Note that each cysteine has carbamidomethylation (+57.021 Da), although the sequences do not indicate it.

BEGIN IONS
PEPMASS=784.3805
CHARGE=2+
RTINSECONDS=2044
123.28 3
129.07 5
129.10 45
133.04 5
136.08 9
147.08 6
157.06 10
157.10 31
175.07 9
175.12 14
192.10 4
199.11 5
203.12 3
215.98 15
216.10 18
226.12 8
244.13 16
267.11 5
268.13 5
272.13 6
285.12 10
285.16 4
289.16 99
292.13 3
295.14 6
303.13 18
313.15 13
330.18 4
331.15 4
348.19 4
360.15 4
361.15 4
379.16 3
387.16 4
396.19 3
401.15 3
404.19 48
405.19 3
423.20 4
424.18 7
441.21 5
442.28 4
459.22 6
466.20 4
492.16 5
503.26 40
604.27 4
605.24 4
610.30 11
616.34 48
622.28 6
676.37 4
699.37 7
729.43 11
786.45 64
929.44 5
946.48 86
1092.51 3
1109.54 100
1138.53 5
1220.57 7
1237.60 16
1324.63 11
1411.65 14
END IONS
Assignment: GVSSQYCGLLVDNR (secure, 99%)
PTMs: only the fixed ones | Theoretical neutral mass: 1566.7460 Da | Explained intensity: 87% | Backbone bonds with an ion: 12 of 13 | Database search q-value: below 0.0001 | Observed mass: 1566.746 Da
Assigned peaks: 175.12 y1, 289.16 y2, 404.19 y3, 503.26 y4, 616.34 y5, 729.43 y6, 786.45 y7, 946.48 y8, 1109.54 y9, 1237.60 y10, 1324.63 y11, 1411.65 y12, 157.10 b2, 244.13 b3, 459.22 b5, 622.28 b6, 272.13 y2-NH3, 387.16 y3-NH3, 929.44 y8-NH3, 1092.51 y9-NH3, 1220.57 y10-NH3, 610.30 y10-H2O^2+, 226.12 b3-H2O, 313.15 b4-H2O, 441.21 b5-H2O, 604.27 b6-H2O, 129.10 a2, 147.08 internal SS-CO, 157.06 internal SS-H2O, 175.07 internal SS, 216.10 internal SQ, 285.12 internal SSQ-H2O, 292.13 internal QY, 303.13 internal SSQ, 361.15 internal SQY-H2O, 379.16 internal SQY, 466.20 internal SSQY, 133.04 imm. C(cam), 136.08 imm. Y

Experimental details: Species of origin: Giardia duodenalis assemblage B. Sample conditions: strain: WBC6; material: trophozoites; genotype: wild type (untransfected); medium: modified TYI-S-33. Proteins were subjected to digestion with trypsin. Spectra were recorded on Q Exactive HF using HCD fragmentation.